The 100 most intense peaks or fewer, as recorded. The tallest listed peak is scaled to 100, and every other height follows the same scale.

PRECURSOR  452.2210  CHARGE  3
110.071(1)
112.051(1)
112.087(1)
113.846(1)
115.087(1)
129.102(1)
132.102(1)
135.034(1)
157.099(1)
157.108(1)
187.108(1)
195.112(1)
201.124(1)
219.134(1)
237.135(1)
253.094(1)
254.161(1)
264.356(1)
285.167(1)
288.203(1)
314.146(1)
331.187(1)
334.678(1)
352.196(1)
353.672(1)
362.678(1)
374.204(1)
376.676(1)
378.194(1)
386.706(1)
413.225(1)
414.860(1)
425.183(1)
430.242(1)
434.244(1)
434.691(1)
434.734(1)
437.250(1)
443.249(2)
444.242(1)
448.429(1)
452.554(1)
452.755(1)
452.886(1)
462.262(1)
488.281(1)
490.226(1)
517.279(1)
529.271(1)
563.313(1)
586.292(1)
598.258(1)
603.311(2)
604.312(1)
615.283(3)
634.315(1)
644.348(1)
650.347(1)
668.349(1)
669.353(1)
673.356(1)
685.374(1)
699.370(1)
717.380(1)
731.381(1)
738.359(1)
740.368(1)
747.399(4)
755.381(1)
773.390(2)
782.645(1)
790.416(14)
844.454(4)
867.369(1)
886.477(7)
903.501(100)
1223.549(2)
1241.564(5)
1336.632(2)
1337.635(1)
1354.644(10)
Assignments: 132.102 = y1, 288.203 = y2, 488.281 = y4, 603.311 = y5, 740.368 = y6, 285.167 = b2, 413.225 = b3, 615.283 = b5, 376.676 = b6(2+), 867.369 = b7, 1223.549 = b10, 598.258 = b5-17, 425.183 = b7-18(2+), 1354.644 = precursor, 110.071 = imm H, 112.087 = imm R-17, 604.312 = y5 isotope
Matches:
* RQQSDHDAERL 0.90
Theoretical neutral mass: 1353.6385 Da; Explained intensity: 13%; Backbone bonds with an ion: 7 of 10; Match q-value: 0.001; Source protein: Plectin (PLEC, Q15149); Protein positions: 2575-2585; Taxon: Homo sapiens; Observed mass: 1353.641 Da

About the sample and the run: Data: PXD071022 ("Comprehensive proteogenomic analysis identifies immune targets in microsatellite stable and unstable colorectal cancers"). In terms of species, the sample is from Homo sapiens. Experimental condition: material: primary tumor tissue (colon); clinical group: mucinous adenocarcinoma; extract: HLA class I peptides (W6/32 immunoprecipitation). The experiment did not involve protease digestion of the sample. The measurements were made on Orbitrap Ascend.